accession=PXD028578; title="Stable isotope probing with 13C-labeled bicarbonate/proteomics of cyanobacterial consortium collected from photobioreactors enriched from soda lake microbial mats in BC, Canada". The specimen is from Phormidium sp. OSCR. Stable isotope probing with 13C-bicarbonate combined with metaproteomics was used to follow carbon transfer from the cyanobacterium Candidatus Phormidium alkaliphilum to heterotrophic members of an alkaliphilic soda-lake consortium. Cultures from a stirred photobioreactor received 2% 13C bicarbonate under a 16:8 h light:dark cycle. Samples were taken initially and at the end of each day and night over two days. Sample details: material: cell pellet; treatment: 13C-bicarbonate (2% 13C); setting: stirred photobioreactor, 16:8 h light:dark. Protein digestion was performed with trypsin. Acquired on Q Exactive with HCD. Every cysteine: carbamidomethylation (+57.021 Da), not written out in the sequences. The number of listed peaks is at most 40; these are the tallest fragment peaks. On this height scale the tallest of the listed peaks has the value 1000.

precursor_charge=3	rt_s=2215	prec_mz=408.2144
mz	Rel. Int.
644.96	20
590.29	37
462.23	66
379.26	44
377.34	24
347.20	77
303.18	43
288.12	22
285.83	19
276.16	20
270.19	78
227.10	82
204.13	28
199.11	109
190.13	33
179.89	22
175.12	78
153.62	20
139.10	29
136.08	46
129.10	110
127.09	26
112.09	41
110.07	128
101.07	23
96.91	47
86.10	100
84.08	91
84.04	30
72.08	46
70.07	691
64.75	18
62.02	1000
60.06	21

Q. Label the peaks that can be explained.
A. 70.07 is imm. P, 84.04 is imm. E-H2O, 86.10 is imm. L/I, 101.07 is imm. Q, 110.07 is imm. H, 112.09 is imm. R-NH3, 127.09 is b_2-NH3++, 175.12 is y_1, 199.11 is PE-CO internal, 204.13 is b_3++, 227.10 is PE internal, 270.19 is b_2, 276.16 is y_2, 347.20 is y_3, 379.26 is a_3, 462.23 is y_4, 590.29 is y_5

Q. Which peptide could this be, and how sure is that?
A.
- RLHPEQDATR: 0.99

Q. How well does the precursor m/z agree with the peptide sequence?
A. Calculated m/z: 408.2144; error: -0.1 ppm.

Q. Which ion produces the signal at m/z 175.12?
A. m/z 175.12 = y_1; the last residue (R), charge 1+.